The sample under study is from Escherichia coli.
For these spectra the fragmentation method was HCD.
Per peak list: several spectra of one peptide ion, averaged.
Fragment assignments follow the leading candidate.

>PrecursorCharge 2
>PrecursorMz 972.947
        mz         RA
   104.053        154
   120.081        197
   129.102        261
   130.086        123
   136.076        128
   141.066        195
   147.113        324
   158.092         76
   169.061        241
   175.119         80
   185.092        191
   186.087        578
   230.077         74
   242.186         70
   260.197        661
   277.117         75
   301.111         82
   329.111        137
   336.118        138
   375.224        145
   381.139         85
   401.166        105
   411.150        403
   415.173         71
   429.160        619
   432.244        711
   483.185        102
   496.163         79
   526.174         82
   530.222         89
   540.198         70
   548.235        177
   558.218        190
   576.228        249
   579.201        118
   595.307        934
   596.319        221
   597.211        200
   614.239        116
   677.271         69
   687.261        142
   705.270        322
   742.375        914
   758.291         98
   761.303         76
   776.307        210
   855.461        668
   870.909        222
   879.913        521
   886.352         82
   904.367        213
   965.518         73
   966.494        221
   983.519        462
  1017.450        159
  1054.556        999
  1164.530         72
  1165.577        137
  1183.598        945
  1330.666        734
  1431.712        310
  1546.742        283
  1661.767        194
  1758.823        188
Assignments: 147.11 -> y1 +K | 260.20 -> y2 +L | 375.22 -> y3 +D | 432.24 -> y4 +G | 595.31 -> y5 +Y | 742.38 -> y6 +F | 855.46 -> y7 +L | 983.52 -> y8 +Q | 1054.56 -> y9 +A | 1183.60 -> y10 +E | 1330.67 -> y11 +F | 1431.71 -> y12 +T | 1546.74 -> y13 +D | 1661.77 -> y14 +D | 1758.82 -> y15 +P | 879.91 -> y15++ | 129.10 -> y1-H2O | 130.09 -> y1-NH3 | 242.19 -> y2-H2O | 966.49 -> y8-NH3 | 1165.58 -> y10-H2O | 870.91 -> y15-H2O++ | 169.06 -> b2-H2O | 381.14 -> b4-H2O | 496.16 -> b5-H2O | 597.21 -> b6-H2O | 277.12 -> int. FE | 336.12 -> int. YGD | 429.16 -> int. PDDT | 483.19 -> int. FYGD | 576.23 -> int. PDDTF | 705.27 -> int. PDDTFE | 120.08 -> F immonium | 136.08 -> Y immonium | 596.32 -> y5 13C
Candidate peptides:
1. AN[Deamidated]PDDTFEAQLFYGDLK [0.99]
Modified residues: deamidation on N2
Chemical formula: C88H125N19O31
Explained intensity: 75%